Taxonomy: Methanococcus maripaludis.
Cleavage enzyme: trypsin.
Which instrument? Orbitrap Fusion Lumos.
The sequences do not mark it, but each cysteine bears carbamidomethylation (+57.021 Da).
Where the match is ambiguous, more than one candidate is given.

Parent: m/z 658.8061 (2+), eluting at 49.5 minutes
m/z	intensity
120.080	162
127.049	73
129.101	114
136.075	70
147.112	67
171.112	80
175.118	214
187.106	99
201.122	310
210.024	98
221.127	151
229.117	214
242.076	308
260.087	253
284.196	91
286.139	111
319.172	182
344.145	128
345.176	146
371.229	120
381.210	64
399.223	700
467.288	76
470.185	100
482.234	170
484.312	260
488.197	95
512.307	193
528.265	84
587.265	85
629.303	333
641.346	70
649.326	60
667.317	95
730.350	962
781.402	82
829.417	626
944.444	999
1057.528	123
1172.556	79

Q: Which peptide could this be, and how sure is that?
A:
1. GSDLDVTFYGSR | 99%

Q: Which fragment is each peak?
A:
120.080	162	imm. F
127.049	73	b2-H2O
129.101	114	n/a
136.075	70	imm. Y
147.112	67	n/a
171.112	80	n/a
175.118	214	y1
187.106	99	n/a
201.122	310	VT internal
210.024	98	n/a
221.127	151	n/a
229.117	214	DL internal
242.076	308	b3-H2O
260.087	253	b3
284.196	91	n/a
286.139	111	n/a
319.172	182	y3
344.145	128	DLD internal
345.176	146	n/a
371.229	120	n/a
381.210	64	n/a
399.223	700	n/a
467.288	76	n/a
470.185	100	b5-H2O
482.234	170	y4
484.312	260	n/a
488.197	95	b5
512.307	193	n/a
528.265	84	n/a
587.265	85	b6
629.303	333	y5
641.346	70	n/a
649.326	60	n/a
667.317	95	n/a
730.350	962	y6
781.402	82	n/a
829.417	626	y7
944.444	999	y8
1057.528	123	y9
1172.556	79	y10

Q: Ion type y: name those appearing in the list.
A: y1, y3, y4, y5, y6, y7, y8, y9 and y10.